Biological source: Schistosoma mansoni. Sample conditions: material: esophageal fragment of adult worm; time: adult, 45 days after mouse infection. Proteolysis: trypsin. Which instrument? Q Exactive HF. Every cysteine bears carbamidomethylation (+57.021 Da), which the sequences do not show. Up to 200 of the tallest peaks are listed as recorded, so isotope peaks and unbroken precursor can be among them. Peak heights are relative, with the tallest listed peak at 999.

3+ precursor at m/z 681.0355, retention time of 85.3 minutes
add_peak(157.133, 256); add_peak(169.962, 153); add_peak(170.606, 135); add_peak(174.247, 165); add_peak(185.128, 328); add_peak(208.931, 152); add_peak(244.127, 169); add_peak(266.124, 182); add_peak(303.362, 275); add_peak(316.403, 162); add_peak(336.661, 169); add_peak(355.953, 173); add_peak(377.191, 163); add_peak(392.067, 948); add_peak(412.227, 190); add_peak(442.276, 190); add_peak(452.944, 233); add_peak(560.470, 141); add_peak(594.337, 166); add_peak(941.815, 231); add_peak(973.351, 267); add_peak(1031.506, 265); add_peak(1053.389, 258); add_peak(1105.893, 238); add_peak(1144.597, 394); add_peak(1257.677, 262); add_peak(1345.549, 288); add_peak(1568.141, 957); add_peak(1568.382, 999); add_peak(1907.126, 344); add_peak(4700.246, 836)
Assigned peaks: 412.227 y3 +HQK; 1031.506 y8; 1144.597 y9 +L; 1257.677 y10 +I; 185.128 b2 +LA; 157.133 a2
Shortlist:
* LAENISGVILFEETLHQK - fairly high, 90%
Modified residues: none
Chemical formula: C92H149N23O29
Calculated monoisotopic mass: 2040.0892 Da
Error: -2.2 ppm
Share of listed intensity explained: 18%
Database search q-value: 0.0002
Protein match: Fructose-bisphosphate aldolase (P53442)
Location: 70-87
Protein's organism: Schistosoma mansoni
Order taken from the database: L1-A2, E3-V8, F11-L15, H16-K18